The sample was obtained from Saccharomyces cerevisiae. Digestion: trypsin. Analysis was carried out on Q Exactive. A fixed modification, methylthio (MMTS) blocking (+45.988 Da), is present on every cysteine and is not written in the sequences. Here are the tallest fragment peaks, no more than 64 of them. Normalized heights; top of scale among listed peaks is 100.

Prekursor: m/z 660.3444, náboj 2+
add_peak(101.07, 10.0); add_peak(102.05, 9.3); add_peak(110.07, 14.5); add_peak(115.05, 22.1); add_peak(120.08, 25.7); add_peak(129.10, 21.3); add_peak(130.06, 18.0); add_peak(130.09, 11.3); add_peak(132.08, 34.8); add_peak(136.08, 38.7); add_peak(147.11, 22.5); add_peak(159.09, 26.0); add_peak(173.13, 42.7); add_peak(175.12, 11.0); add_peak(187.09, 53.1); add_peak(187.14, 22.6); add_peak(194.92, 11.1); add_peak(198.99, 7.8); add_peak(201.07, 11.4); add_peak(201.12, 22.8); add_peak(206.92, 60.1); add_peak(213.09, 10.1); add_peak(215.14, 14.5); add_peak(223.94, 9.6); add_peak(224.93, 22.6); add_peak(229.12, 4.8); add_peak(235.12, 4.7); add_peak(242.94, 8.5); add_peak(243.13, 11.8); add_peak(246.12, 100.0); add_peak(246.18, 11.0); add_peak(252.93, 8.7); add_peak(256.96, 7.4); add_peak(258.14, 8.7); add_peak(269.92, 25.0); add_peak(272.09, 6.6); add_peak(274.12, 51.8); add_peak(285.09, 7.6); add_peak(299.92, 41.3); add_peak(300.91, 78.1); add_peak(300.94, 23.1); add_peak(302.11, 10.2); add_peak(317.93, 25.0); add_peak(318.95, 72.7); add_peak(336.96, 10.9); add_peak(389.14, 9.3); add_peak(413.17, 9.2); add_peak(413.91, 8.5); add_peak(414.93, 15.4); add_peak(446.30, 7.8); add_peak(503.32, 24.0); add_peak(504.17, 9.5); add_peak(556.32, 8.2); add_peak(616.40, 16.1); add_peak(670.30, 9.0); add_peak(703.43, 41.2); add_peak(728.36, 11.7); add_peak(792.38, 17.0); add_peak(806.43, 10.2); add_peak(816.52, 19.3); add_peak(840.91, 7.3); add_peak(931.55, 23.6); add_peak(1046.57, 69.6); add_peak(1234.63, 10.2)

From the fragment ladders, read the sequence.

The precursor ion (m/z 660.3444, charge 2+) has a neutral mass of 1318.674 Da.

y series, C-terminal end first, starting from the mass of water plus a proton (19.018):
y1 147.11: +128.09 = K
y2 246.18: +99.07 = V
y4 446.30: +200.12 = possibly L/I + S, or T + V
y5 503.32: +57.02 = G
y6 616.40: +113.08 = L/I
y7 703.43: +87.03 = S
y8 816.52: +113.09 = L/I
y9 931.55: +115.03 = D
y10 1046.57: +115.02 = D
Delta (MH+ - last y): 273.11 = possibly S + W

b series | from N-terminus | start H+ (1.007):
b2 274.12: +273.11 = possibly S + W
b3 389.14: +115.02 = D
b4 504.17: +115.03 = D

Partial sequence: {273.11}DDLSLG{200.12}VK. I and L are not distinguished.

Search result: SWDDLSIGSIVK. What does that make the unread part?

273.11 = SW (calculated 273.111)
200.12 = SI (calculated 200.116)
Whole peptide: calculated 1318.677 Da, measured 1318.674.

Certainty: 99%
Peak identities: y1 = 147.11 | y2 = 246.18 | y4 = 446.30 | y5 = 503.32 | y6 = 616.40 | y7 = 703.43 | y8 = 816.52 | y9 = 931.55 | y10 = 1046.57 | b2 = 274.12 | b3 = 389.14 | b4 = 504.17 | y1-H2O = 129.10 | y1-NH3 = 130.09 | a2 = 246.12 | int. SIG = 258.14 | immonium W = 159.09